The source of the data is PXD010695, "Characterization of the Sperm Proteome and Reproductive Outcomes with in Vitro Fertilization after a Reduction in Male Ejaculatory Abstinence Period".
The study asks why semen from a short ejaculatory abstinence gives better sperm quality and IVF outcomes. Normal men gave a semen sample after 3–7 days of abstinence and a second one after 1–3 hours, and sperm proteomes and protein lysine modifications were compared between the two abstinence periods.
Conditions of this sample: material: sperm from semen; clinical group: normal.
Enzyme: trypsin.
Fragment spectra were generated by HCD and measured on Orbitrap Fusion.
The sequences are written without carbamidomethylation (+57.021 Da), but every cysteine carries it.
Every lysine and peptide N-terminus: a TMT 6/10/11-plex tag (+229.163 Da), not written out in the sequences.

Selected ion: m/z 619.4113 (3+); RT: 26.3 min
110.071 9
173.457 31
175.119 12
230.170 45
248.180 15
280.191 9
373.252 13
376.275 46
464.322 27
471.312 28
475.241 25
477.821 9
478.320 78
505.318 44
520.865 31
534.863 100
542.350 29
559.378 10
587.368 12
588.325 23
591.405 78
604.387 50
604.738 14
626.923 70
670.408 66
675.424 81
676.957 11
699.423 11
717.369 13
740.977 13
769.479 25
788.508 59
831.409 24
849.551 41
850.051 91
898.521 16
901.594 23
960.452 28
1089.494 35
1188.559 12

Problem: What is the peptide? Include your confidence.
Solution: GKTPLILAVEK
Conf.: almost certain, 99%

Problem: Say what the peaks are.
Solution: 230.170 intact tag; 373.252 b3++; 376.275 y1; 478.320 b5++; 505.318 y2; 534.863 b6++; 591.405 b7++; 604.387 y3; 626.923 b8++; 675.424 y4; 740.977 b10++; 788.508 y5; 901.594 y6